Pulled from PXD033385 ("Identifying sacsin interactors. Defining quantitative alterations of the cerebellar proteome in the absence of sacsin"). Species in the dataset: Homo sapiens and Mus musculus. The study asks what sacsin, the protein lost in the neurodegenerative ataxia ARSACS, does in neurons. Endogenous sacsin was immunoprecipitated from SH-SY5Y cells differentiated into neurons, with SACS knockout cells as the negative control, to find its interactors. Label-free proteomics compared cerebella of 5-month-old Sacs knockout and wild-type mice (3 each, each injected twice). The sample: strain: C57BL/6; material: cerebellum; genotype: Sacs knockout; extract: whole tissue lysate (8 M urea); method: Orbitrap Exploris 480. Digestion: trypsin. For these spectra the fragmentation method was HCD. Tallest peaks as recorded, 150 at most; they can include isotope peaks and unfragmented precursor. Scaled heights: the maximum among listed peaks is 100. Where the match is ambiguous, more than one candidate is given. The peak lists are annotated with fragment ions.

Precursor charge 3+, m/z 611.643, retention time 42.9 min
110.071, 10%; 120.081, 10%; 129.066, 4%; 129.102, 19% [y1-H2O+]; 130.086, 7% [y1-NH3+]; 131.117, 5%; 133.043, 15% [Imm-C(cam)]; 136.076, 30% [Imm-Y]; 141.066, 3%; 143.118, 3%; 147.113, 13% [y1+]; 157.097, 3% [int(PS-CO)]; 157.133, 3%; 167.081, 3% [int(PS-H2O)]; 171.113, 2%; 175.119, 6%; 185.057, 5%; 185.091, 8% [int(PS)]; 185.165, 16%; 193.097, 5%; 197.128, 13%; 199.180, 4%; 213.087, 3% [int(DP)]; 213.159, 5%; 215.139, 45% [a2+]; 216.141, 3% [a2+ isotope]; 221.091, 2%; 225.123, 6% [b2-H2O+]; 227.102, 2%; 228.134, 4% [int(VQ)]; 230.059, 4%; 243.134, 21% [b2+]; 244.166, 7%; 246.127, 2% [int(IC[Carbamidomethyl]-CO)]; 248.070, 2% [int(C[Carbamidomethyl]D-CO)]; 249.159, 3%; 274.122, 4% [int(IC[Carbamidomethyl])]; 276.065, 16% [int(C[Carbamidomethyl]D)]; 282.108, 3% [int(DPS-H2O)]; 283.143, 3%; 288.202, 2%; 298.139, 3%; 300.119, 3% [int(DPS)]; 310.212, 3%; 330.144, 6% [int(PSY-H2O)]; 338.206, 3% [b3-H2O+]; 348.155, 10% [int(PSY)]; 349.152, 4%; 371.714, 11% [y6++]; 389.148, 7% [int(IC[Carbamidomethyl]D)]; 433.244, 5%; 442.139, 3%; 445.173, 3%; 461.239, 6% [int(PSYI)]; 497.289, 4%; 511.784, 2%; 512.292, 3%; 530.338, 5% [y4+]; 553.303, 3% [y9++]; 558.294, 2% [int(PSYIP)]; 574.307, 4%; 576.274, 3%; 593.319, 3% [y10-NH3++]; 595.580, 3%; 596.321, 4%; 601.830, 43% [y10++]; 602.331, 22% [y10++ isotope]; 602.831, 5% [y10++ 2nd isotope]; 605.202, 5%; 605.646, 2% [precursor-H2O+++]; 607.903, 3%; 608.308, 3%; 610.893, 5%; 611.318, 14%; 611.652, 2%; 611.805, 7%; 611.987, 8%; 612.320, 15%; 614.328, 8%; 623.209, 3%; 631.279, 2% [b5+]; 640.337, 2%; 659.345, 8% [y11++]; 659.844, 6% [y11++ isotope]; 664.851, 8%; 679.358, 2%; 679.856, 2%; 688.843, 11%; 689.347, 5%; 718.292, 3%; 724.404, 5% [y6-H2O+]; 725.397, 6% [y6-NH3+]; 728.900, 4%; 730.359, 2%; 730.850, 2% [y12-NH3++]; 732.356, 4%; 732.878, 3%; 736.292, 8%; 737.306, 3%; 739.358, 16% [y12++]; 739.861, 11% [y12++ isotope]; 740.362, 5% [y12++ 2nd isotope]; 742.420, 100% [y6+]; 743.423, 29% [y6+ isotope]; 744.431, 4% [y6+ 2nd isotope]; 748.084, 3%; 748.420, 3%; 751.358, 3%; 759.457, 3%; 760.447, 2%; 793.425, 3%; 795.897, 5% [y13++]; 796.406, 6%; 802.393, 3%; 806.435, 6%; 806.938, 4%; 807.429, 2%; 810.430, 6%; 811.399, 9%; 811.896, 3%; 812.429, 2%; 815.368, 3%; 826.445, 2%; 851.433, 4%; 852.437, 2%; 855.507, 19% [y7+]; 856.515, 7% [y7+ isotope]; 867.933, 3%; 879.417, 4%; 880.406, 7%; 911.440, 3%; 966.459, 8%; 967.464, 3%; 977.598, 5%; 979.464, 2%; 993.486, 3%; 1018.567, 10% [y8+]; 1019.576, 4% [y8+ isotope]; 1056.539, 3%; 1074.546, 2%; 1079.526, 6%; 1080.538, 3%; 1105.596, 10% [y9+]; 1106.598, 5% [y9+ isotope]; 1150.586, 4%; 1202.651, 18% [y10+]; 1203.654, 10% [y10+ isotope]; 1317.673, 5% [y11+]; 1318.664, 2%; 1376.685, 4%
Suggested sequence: Q[Deamidated]LIC[Carbamidomethyl]DPSYIPDRVQK
ID confidence: almost certain
Alternative assignments: none
Chemical formula: C80H129N21O26S
Matched intensity: 60%
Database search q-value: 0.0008
Protein match: Rab GDP dissociation inhibitor alpha (Gdi1, P50396)
Protein positions: 279-293
Observed mass: 1831.907 Da